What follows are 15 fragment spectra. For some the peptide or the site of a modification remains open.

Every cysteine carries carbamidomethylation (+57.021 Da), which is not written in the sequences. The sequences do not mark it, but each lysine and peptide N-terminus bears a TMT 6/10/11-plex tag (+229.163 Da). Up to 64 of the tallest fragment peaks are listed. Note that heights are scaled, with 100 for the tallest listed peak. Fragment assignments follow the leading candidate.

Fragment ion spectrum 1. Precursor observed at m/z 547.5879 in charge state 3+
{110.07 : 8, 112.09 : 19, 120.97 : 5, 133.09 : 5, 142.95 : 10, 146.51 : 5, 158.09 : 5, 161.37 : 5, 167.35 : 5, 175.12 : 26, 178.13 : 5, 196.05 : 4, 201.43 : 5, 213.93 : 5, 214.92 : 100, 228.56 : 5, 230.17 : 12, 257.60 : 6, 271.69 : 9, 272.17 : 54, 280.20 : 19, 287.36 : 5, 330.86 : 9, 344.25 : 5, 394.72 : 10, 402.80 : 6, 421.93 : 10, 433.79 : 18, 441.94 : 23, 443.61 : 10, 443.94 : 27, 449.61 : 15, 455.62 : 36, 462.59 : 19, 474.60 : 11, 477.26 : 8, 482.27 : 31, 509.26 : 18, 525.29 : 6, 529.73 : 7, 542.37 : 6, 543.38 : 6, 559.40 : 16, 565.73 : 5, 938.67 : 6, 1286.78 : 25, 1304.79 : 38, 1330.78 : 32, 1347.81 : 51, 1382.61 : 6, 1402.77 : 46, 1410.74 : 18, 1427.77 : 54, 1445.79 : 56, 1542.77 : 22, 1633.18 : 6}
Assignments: nothing assigned
Interpretation: not identified

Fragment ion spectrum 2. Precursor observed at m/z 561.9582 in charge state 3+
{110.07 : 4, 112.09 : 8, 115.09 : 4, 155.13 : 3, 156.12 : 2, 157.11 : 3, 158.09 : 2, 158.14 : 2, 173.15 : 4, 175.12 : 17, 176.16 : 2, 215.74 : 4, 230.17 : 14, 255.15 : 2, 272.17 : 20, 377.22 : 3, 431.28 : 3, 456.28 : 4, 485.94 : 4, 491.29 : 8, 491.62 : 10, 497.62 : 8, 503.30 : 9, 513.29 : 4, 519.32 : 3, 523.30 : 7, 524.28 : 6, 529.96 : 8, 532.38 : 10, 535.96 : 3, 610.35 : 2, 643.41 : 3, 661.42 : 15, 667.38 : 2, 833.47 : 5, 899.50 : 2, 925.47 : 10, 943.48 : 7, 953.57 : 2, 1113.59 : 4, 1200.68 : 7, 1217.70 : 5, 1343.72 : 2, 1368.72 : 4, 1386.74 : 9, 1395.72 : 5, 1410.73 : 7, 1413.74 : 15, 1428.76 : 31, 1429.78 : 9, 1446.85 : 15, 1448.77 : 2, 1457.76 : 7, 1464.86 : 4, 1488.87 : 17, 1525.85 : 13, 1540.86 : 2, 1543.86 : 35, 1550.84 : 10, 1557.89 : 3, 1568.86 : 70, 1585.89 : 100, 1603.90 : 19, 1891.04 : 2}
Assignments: 175.12 y1 +R, 532.38 y2 +K, 661.42 y3 +E, 833.47 y5 +GD, 157.11 y1-H2O, 158.09 y1-NH3, 643.41 y3-H2O, 1113.59 y8-H3PO4, 456.28 b2-NH3, 667.38 b4-NH3, 377.22 b5-H3PO4 2+, 925.47 b7-H3PO4, 112.09 imm R-NH3, 230.17 cleaved tag
Interpretation: SRPNS[Phospho]GDEKR
ID confidence: fairly high, 90%

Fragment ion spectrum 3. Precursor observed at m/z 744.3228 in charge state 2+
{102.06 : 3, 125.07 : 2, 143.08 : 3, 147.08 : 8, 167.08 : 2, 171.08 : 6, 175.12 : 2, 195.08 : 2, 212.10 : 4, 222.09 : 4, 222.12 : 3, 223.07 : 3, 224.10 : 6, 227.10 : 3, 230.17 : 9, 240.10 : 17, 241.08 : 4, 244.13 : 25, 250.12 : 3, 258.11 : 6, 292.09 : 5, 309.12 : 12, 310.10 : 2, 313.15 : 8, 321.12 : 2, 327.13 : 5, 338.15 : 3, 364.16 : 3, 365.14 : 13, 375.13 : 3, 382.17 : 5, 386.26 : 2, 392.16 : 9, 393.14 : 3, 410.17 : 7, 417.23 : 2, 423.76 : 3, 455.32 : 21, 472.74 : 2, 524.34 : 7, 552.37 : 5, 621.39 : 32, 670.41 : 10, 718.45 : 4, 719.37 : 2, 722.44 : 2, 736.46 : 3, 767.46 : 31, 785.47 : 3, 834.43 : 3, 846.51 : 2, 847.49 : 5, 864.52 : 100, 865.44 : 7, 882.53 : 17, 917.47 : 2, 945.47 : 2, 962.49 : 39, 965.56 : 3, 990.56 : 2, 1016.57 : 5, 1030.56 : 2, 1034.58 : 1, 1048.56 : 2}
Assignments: nothing assigned
Interpretation: no peptide assigned

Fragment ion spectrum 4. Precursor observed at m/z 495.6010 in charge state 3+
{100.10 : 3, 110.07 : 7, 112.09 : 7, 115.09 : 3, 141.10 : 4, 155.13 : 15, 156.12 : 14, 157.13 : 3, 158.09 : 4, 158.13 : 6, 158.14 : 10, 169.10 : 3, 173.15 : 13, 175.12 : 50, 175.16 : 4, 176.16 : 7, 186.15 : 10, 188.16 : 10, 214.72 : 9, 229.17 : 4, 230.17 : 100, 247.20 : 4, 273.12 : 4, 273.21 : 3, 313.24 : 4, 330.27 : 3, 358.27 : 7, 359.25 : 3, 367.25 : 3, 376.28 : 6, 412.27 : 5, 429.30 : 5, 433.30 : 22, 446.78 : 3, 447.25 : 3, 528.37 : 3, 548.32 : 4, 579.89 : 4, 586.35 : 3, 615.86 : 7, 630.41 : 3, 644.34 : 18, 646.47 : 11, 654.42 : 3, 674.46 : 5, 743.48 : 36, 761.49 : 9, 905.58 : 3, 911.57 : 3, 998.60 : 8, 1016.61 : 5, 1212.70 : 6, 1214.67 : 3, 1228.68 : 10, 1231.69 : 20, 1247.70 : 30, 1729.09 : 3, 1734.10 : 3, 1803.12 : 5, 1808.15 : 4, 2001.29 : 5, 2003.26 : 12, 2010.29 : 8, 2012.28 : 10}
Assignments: 175.12 y1 +R, 644.34 y6, 674.46 b2 +SK, 158.09 y1-NH3, 273.12 y2-NH3, 743.48 b3-H3PO4, 911.57 b5-H3PO4, 998.60 b6-H3PO4, 1212.70 b8-H3PO4, 646.47 a2, 112.09 imm R-NH3, 230.17 cleaved tag
Interpretation: SKS[Phospho]PASVDR
ID confidence: medium, 70%
Also possible: another sequence or form, very low, 30%

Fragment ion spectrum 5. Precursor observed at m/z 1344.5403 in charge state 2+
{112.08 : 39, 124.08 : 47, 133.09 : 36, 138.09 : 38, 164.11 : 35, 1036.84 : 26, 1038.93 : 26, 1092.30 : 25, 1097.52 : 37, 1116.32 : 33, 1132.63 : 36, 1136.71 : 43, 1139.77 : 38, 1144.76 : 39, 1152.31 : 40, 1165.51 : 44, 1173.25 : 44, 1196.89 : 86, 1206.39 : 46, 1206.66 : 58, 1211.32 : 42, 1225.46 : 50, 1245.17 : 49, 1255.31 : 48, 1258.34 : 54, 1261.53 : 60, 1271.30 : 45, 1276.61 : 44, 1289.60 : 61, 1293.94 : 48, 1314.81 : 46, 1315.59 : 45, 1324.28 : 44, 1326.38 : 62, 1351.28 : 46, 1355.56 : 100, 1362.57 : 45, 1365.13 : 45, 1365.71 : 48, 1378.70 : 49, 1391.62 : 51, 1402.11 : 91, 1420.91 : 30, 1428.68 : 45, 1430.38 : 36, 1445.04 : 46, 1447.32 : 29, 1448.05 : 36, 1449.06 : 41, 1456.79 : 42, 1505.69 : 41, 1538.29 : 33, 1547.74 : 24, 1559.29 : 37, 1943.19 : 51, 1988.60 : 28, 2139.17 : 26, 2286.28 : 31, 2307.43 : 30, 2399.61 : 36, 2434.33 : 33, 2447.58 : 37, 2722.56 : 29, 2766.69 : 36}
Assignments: nothing assigned
Interpretation: none found

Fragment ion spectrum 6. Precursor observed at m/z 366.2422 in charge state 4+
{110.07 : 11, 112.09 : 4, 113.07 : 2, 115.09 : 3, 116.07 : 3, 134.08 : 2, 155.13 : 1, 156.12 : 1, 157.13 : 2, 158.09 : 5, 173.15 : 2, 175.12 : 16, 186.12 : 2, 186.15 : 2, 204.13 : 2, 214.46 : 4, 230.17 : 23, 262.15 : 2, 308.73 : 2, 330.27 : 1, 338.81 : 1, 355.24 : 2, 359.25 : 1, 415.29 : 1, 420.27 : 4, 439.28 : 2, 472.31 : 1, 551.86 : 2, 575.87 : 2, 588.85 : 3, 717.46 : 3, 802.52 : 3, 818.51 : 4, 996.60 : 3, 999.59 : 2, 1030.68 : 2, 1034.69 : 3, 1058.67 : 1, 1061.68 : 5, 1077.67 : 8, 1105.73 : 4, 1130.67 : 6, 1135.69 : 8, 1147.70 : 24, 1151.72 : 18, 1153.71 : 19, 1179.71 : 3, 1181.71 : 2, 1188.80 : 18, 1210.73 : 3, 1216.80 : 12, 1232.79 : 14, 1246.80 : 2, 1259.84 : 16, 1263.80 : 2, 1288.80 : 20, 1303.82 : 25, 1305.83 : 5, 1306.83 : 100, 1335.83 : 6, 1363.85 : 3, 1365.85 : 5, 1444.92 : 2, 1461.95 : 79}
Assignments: 175.12 y1 +R, 717.46 y5, 818.51 y6 +T, 802.52 b4, 1216.80 b6 +GK, 158.09 y1-NH3, 1188.80 a6, 1461.95 p, 112.09 imm R-NH3, 230.17 cleaved tag
Interpretation: GKTGGKAR
ID confidence: fairly high, 90%

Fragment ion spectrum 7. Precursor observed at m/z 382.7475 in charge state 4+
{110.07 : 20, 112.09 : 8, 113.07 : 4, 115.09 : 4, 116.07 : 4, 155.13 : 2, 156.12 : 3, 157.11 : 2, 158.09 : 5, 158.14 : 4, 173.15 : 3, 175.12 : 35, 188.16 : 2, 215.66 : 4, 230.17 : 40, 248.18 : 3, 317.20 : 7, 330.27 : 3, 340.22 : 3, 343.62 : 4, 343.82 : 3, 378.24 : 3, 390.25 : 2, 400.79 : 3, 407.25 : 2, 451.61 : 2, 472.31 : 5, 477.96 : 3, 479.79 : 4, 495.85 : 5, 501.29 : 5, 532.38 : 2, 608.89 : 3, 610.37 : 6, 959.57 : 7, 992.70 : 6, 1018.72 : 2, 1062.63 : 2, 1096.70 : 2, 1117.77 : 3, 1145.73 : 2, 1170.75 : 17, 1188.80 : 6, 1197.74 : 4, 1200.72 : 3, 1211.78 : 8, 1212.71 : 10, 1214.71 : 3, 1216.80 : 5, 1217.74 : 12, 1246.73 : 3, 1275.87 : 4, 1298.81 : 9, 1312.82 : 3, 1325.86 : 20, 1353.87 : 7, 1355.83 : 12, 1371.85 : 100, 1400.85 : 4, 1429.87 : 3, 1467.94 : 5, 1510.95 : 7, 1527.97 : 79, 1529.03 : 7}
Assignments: 175.12 y1 +R, 407.25 y5 2+, 1170.75 y6 +K, 1216.80 b5, 1353.87 b6 +H, 157.11 y1-H2O, 158.09 y1-NH3, 1188.80 a5, 1325.86 a6, 378.24 p-H2O 4+, 1527.97 p, 110.07 imm H, 112.09 imm R-NH3, 230.17 cleaved tag
Interpretation: QKGKSHR
ID confidence: medium, 75%
Also possible: another sequence or form, very low, 25%

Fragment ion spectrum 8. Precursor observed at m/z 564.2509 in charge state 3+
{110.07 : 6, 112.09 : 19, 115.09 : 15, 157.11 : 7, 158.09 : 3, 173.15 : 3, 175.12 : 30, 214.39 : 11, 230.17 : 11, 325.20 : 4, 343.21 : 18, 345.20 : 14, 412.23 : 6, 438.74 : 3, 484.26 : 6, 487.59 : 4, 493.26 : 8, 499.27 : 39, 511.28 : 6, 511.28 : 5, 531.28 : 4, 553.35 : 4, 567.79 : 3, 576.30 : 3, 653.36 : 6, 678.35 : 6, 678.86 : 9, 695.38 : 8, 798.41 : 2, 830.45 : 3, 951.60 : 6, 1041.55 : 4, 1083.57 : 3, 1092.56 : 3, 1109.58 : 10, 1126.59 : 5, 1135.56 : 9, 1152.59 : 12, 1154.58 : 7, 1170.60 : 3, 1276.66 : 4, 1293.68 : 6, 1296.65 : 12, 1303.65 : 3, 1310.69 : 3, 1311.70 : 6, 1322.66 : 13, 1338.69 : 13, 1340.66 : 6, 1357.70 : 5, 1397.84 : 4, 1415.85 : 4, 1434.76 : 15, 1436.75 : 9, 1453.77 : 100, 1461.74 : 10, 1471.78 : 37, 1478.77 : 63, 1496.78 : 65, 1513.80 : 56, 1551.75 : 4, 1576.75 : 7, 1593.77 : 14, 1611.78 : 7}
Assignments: 175.12 y1 +R, 343.21 y3 +PA, 345.20 b1 +D, 695.38 b4 +GHR, 157.11 y1-H2O, 158.09 y1-NH3, 325.20 y3-H2O, 412.23 y4-H3PO4, 678.35 b4-NH3, 1083.57 b7-H3PO4, 511.28 a3, 110.07 imm H, 112.09 imm R-NH3, 230.17 cleaved tag
Interpretation: DGHRYS[Phospho]RS[Phospho]PAR
ID confidence: low, 40%
Also possible: DGHRY[Phospho]SRS[Phospho]PAR, very low, 10%; another sequence or form, low, 50%
Too few site-determining ions to place the modification firmly.

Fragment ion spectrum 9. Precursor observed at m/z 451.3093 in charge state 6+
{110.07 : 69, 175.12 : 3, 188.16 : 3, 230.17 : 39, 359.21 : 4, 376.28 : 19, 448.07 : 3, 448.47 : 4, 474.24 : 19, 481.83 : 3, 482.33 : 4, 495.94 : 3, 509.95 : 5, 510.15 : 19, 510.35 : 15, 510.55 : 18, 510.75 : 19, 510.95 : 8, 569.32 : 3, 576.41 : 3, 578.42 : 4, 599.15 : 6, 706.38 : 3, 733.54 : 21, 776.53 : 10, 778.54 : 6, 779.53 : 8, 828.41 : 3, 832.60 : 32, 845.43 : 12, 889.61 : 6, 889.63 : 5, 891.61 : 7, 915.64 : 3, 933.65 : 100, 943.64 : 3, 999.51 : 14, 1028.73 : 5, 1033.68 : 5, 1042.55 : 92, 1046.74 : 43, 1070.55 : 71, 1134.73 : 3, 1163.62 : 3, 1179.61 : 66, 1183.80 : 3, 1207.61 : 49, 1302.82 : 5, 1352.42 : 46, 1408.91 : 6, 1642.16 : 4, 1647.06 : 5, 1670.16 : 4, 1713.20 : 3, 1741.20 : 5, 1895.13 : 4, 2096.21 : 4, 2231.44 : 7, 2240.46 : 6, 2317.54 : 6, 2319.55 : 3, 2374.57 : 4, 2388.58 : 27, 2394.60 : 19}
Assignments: nothing assigned
Interpretation: unidentified

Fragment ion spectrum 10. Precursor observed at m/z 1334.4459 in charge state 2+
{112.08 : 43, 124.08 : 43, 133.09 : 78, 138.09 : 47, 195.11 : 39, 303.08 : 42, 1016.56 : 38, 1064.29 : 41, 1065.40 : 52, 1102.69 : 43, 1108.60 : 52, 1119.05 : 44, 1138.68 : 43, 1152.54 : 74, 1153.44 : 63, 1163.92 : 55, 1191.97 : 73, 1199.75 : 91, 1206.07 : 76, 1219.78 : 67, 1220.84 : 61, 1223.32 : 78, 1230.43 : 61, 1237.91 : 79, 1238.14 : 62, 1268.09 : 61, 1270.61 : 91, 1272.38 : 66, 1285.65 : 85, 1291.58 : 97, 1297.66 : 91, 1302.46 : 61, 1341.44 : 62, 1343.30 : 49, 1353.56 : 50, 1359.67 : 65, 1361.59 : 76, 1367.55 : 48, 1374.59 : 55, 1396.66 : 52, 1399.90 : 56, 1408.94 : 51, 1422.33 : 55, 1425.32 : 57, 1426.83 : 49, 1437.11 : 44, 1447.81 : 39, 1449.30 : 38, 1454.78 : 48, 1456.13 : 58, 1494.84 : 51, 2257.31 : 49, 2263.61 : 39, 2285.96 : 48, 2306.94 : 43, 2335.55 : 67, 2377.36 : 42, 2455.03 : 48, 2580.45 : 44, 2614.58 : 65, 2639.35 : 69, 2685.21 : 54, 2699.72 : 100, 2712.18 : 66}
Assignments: nothing assigned
Interpretation: unidentified

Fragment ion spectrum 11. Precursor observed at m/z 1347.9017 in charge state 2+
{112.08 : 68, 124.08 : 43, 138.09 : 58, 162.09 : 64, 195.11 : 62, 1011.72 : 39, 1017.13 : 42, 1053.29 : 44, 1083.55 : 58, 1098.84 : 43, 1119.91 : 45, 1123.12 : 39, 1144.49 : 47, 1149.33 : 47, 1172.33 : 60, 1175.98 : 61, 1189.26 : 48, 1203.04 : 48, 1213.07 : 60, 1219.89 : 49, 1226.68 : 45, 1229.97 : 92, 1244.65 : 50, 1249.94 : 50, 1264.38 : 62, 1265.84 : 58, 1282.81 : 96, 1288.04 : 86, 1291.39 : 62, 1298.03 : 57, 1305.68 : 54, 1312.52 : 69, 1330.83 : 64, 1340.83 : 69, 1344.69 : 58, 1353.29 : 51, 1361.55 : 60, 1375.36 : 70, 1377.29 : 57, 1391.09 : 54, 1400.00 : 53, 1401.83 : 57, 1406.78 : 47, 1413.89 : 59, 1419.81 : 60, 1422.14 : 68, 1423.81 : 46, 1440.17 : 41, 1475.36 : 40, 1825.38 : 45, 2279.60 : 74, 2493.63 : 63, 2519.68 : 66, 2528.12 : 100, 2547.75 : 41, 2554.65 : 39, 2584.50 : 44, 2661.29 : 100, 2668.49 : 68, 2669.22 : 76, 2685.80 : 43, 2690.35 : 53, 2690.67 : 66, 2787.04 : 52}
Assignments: nothing assigned
Interpretation: not identified

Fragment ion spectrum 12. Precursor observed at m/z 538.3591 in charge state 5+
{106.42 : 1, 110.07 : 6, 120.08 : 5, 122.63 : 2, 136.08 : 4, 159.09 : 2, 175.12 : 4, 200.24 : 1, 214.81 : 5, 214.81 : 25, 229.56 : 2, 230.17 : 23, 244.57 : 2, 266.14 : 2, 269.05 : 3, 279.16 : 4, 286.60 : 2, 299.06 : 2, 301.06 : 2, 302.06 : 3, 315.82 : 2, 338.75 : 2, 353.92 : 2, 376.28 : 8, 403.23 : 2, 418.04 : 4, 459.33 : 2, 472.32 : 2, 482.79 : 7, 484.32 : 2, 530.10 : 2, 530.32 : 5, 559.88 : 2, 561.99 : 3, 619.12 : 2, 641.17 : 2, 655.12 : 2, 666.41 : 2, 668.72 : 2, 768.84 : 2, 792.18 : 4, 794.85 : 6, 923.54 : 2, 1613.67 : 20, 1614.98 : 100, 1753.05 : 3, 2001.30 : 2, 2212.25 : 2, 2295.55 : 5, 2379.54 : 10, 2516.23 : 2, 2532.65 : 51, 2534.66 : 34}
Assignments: nothing assigned
Interpretation: not identified

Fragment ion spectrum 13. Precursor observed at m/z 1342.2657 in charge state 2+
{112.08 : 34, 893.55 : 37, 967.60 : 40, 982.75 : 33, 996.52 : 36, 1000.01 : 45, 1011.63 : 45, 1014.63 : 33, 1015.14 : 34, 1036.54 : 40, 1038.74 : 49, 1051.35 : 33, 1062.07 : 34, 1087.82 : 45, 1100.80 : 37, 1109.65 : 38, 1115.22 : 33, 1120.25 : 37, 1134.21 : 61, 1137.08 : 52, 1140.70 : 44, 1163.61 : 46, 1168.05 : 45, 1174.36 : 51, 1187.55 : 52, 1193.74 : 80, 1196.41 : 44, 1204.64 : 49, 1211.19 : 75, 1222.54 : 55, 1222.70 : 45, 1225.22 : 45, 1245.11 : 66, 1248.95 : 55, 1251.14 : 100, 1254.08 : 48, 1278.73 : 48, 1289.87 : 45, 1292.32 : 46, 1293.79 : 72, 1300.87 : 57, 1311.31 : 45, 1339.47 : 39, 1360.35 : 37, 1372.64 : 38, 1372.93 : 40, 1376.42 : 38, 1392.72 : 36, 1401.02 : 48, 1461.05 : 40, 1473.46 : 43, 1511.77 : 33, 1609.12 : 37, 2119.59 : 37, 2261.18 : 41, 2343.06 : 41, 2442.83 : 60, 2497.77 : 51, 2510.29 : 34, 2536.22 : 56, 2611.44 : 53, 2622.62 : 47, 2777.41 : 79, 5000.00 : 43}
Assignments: nothing assigned
Interpretation: unidentified

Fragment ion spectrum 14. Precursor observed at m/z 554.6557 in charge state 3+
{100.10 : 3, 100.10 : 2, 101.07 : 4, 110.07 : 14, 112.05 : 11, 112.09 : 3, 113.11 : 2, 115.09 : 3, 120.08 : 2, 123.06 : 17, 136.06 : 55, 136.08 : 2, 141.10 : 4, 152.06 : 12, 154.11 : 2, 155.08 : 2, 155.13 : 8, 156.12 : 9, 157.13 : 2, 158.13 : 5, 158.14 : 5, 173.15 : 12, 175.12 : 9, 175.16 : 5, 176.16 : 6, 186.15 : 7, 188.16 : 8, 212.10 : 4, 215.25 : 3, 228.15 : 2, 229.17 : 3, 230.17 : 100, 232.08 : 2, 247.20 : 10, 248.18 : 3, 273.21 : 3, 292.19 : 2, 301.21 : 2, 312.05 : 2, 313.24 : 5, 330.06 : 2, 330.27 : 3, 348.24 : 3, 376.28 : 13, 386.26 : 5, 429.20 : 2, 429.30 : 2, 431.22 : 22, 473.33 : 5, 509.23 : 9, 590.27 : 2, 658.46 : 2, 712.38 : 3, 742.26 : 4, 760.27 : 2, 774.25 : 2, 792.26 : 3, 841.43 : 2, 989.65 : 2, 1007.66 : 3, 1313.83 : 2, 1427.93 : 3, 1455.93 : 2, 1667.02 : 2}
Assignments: nothing assigned
Interpretation: not identified

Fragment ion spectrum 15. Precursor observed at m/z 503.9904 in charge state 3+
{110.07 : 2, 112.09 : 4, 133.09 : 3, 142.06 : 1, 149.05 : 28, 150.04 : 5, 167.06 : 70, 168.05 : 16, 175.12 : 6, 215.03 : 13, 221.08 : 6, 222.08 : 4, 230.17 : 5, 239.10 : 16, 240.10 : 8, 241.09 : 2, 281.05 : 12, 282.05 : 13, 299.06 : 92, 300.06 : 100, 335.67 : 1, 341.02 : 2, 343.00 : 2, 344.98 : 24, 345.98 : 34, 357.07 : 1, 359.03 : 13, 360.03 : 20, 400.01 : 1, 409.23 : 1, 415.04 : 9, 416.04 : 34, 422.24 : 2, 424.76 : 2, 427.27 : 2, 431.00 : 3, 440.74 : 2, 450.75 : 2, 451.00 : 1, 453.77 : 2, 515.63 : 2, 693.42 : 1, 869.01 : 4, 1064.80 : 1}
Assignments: nothing assigned
Interpretation: no peptide assigned

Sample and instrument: Taxon: Homo sapiens. The digesting enzyme was trypsin. Instrument of acquisition: Q Exactive HF-X. Fragment m/z values are singly charged equivalents where a charge could be assigned, and as recorded otherwise.